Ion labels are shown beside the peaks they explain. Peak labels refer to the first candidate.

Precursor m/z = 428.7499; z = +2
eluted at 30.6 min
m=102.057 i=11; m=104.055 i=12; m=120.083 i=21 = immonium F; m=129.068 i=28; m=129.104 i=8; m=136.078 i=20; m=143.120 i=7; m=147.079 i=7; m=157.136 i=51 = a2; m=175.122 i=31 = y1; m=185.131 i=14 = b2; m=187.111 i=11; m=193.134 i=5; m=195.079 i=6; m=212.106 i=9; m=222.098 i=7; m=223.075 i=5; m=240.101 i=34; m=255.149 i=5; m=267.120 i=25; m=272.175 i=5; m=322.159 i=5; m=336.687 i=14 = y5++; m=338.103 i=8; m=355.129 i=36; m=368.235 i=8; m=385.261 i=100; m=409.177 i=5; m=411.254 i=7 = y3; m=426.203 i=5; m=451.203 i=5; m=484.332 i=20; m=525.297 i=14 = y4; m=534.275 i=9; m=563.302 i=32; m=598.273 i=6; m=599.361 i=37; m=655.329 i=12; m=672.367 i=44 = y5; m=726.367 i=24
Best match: AIFNHVR, 0.95
Modifications: none | Chemical formula: C39H61N13O9 | Share of listed intensity explained: 27% | Bonds covered: 4 of 6 | Taxon: Brochothrix thermosphacta | Precursor neutral mass: 855.485 Da | Order not shown by the fragments: A1-I2, H5-V6

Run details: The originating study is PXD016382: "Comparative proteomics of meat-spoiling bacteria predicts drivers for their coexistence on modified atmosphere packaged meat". The sample: material: bacterial cells; medium: meat simulation medium; time: exponential growth phase. Proteins were proteolysed with trypsin. The instrument was Q Exactive HF-X, and the fragmentation method was HCD.